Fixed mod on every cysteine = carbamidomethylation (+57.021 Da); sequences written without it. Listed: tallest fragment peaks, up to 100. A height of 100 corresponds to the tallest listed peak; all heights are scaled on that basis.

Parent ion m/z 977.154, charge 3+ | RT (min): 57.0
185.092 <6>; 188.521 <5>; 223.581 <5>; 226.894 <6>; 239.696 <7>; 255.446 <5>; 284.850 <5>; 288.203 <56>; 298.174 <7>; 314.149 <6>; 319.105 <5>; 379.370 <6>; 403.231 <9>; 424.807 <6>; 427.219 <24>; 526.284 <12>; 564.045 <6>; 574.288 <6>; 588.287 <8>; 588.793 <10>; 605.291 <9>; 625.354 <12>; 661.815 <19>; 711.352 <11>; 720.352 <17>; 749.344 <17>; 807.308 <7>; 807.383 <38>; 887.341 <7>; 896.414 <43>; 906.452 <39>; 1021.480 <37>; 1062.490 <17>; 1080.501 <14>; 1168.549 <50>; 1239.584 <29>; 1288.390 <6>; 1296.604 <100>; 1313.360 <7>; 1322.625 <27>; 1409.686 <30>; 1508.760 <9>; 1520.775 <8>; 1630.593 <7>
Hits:
- GSFKDVDFPSLEVVLGAFDVSSTEDIR (0.99)
PTMs: none; Chemical formula: C131H201N31O45; Matched intensity: 85%; Protein's organism: Chaetomium thermophilum
Assignments: 185.092 int PS, 288.203 y2, 298.174 int PSL, 403.231 y3, 427.219 int PSLE, 526.284 int PSLEV, 588.287 b11-H2O²⁺, 588.793 b11-H2O²⁺ M+1, 625.354 int PSLEVV, 661.815 b12²⁺, 711.352 b13²⁺, 720.352 y6, 749.344 b7, 807.383 y7, 896.414 b8, 906.452 y8, 1021.480 y9, 1062.490 b10-H2O, 1080.501 b10, 1168.549 y10, 1239.584 y11, 1296.604 y12, 1322.625 b12, 1409.686 y13, 1508.760 y14, 1520.775 b14

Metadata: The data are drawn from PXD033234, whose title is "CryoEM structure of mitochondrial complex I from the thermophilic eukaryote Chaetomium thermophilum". The specimen is from Thermochaetoides thermophila. Purified complex I reduced with TCEP, alkylated with IAA, digested on S-Trap, C18 desalted; nanoLC on 50 cm C18 column, 45 min gradient, Orbitrap Fusion Lumos data-dependent HCD. Experimental condition: material: purified mitochondrial complex I. The sample was digested using trypsin. MS2 spectra: HCD, acquired on Orbitrap Fusion Lumos.